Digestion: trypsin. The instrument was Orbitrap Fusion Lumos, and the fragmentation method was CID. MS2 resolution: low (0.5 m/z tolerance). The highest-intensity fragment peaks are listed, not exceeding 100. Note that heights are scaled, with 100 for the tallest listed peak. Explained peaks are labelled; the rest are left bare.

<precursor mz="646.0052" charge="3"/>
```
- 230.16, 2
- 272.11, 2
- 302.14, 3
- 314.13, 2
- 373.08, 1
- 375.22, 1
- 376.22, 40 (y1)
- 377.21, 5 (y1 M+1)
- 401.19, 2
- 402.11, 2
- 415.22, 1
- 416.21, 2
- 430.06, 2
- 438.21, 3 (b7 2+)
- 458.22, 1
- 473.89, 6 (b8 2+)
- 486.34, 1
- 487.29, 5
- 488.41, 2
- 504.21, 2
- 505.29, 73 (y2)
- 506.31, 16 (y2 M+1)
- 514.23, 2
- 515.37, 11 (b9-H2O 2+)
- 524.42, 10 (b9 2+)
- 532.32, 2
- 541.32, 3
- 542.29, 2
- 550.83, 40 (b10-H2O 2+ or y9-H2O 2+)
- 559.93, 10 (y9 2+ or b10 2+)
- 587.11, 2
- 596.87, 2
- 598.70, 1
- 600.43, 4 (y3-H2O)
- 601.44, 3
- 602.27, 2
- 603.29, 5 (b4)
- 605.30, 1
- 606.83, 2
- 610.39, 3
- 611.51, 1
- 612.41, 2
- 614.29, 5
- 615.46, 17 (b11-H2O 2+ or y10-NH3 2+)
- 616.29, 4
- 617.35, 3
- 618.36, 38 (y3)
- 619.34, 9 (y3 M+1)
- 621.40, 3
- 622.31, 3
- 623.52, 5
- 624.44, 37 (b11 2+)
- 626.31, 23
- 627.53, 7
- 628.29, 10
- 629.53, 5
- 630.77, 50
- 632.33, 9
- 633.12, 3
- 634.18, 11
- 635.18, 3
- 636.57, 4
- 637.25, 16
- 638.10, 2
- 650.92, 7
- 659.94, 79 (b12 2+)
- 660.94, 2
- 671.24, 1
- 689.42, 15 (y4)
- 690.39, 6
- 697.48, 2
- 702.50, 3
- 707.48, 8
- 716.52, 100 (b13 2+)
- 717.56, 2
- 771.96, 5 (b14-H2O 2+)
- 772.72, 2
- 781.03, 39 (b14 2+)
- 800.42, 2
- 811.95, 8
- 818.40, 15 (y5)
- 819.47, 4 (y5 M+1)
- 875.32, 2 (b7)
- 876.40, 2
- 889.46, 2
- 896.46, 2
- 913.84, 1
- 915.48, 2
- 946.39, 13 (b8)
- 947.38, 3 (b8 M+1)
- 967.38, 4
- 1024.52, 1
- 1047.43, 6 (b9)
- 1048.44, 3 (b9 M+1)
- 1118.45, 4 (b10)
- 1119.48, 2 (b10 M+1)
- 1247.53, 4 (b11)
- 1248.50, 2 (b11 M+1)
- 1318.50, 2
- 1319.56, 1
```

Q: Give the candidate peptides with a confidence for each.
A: [TMT6plex]-SDGNSQGATAEAIEK[TMT6plex] (prob. 0.99)